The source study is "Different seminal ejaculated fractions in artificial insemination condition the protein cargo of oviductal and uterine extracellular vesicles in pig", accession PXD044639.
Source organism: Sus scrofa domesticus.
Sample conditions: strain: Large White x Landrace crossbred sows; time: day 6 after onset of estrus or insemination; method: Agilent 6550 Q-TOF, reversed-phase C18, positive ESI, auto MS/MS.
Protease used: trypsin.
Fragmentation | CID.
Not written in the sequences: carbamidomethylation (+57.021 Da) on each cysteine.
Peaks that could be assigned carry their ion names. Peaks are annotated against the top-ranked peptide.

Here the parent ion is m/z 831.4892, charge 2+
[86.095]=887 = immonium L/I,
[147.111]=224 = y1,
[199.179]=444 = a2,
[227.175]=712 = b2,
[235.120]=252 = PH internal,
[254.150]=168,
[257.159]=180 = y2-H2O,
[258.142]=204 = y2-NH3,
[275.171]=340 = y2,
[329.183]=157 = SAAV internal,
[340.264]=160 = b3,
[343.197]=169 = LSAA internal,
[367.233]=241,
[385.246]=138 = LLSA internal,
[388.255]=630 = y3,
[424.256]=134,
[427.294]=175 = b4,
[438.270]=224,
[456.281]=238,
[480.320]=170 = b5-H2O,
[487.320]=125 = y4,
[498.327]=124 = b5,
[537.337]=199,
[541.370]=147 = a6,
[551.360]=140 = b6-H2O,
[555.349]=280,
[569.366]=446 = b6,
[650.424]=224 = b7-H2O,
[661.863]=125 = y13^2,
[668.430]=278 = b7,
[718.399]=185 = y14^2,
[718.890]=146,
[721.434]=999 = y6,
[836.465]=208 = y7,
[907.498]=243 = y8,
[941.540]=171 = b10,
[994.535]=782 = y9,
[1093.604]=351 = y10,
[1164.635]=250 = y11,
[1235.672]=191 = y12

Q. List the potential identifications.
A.
#1 LLLSAAVSADPHVIQK: 0.99